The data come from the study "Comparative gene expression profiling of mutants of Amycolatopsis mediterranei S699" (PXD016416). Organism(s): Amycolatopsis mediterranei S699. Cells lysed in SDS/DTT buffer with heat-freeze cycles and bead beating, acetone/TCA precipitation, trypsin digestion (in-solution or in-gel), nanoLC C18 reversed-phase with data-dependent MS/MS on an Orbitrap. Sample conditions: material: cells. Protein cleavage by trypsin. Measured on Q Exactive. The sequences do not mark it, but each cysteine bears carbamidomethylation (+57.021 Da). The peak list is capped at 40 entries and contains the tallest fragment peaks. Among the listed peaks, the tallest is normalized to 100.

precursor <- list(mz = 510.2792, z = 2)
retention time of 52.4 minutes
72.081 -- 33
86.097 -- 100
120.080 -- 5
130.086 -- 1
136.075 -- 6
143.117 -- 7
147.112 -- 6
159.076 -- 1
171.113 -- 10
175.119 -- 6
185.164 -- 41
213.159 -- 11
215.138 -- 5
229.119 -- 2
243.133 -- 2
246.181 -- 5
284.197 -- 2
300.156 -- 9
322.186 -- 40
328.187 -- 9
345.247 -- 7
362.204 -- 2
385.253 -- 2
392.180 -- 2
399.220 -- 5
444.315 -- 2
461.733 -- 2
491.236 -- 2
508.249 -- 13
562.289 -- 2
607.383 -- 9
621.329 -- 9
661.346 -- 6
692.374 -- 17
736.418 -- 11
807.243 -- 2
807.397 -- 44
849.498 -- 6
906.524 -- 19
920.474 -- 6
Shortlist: {"VLDAIADFR": 0.99}
Modifications: none | Molecular formula: C46H74N12O14 | Precursor mass error: -0.9 ppm | Share of listed intensity explained: 75% | Backbone bonds with an ion: 7 of 8 | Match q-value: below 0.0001 | From protein: Nicotinate phosphoribosyltransferase (RAM_39655, A0A9R0P4V8) | Position in protein: 60-68 | Taxon: Amycolatopsis mediterranei | Precursor neutral mass: 1018.544 Da | Order not fixed by the main ion series: A6-D7
Annotated peaks: [(86.10, "immonium L/I"), (807.40, "y7"), (185.16, "a2"), (322.19, "y2"), (72.08, "immonium V"), (692.37, "y6"), (508.25, "y4"), (213.16, "b2"), (328.19, "b3"), (621.33, "y5"), (300.16, "internal LDA"), (920.47, "y8"), (175.12, "y1"), (399.22, "b4"), (120.08, "immonium F"), (229.12, "internal LD")]
Probable co-eluting peptide: LGLEYVVVK [z=2] - y1 147.11, b2 171.11, y2 246.18, b3 284.20, y3 345.25, y4 444.32, y5 607.38, y6 736.42, y8 906.52